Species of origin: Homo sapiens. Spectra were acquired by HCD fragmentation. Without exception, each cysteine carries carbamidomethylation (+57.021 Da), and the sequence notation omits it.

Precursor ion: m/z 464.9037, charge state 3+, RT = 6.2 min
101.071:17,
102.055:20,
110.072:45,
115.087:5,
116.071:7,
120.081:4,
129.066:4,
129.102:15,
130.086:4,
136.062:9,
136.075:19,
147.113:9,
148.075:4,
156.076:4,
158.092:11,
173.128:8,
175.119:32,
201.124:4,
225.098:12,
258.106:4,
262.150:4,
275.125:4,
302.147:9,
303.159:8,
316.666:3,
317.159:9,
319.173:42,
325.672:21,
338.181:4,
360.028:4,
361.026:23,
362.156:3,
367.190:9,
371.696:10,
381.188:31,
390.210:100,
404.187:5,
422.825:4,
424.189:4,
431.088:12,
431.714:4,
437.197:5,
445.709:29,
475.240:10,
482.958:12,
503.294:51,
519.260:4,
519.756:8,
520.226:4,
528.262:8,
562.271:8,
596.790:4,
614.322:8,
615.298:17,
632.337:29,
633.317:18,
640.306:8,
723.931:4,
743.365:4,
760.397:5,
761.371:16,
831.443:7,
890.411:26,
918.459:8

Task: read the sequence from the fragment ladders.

The neutral mass calculated from the precursor m/z 464.9037 and charge 3+ is 1391.689 Da.

y series, read from the C-terminus, beginning at water plus a proton (19.018):
y1 175.119: +156.101 = R
y2 262.150: +87.031 = S
y3 319.173: +57.023 = G
y4 390.210: +71.037 = A
y5 503.294: +113.084 = L/I
y6 632.337: +129.043 = E
y7 760.397: +128.060 = Q
y8 831.443: +71.046 = A
y9 918.459: +87.016 = S
Last y -> MH+ (whole peptide): 474.24 = an unassigned stretch

b series, N-terminal end first, starting from the mass of a proton (1.007):
b2 201.124: +200.117 = a gap, perhaps L/I + S, or T + V
b3 338.181: +137.057 = H
b4 475.240: +137.059 = H
b5 562.271: +87.031 = S
b6 633.317: +71.046 = A
b7 761.371: +128.054 = Q
b8 890.411: +129.040 = E

The steps fix <gap 200.117>HHSAQELAGSR, where a mass stands for residues that they leave open. Read L as L or I.

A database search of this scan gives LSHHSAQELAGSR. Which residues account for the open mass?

The gap of 200.117 is LS, calculated 200.116.
Calculated mass 1391.691 Da; observed 1391.689 Da.

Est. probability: 0.99
Peaks accounted for: 101.07 is Q immonium | 102.06 is E immonium | 110.07 is H immonium | 129.07 is int. AG | 158.09 is y1-NH3 | 173.13 is a2 | 175.12 is y1 | 201.12 is b2 | 225.10 is int. SH | 258.11 is int. QE | 262.15 is y2 | 275.13 is int. HH | 302.15 is y3-NH3 | 316.67 is y6^2 | 317.16 is b6^2 | 319.17 is y3 | 338.18 is b3 | 362.16 is int. SHH | 371.70 is y7-H2O^2 | 381.19 is b7^2 | 390.21 is y4 | 437.20 is b8-NH3^2 | 445.71 is b8^2 | 475.24 is b4 | 503.29 is y5 | 519.26 is y10-H2O^2 | 519.76 is y10-NH3^2 | 528.26 is y10^2 | 562.27 is b5 | 596.79 is y11^2 | 614.32 is y6-H2O | 615.30 is b6-H2O | 632.34 is y6 | 633.32 is b6 | 640.31 is y12^2 | 743.37 is b7-H2O | 760.40 is y7 | 761.37 is b7 | 831.44 is y8 | 890.41 is b8 | 918.46 is y9